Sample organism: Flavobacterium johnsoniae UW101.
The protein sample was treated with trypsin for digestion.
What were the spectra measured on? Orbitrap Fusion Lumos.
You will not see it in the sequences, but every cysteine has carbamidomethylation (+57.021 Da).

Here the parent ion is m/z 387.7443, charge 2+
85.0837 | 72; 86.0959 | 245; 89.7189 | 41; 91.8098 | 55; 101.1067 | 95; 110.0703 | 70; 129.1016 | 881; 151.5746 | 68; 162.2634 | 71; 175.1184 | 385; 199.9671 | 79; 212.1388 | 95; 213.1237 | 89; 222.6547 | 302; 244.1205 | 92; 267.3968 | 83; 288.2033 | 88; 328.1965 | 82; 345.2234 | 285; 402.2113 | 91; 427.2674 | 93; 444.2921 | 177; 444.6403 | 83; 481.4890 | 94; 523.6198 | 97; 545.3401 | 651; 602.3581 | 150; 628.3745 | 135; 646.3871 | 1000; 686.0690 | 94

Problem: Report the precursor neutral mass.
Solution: That works out to 773.474 Da: (m/z − 1.00728) × 2.

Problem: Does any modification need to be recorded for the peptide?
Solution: No, there is none to report.

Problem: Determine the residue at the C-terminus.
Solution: R, that is, arginine.

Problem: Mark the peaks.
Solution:
imm. L/I	86.0959
a(1)	101.1067
y(1)	175.1184
b(2)-H2O	212.1388
b(2)-NH3	213.1237
y(2)	288.2033
y(3)-NH3	328.1965
y(3)	345.2234
y(4)-NH3	427.2674
y(4)	444.2921
y(5)	545.3401
y(6)-H2O	628.3745
y(6)	646.3871

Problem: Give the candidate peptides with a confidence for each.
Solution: KTTVGIR (0.99)

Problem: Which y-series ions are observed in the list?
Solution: y1, y2, y3, y4, y5 and y6.

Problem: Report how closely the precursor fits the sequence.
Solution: The calculated m/z equals 387.7452; accordingly, the error equals -2.4 ppm.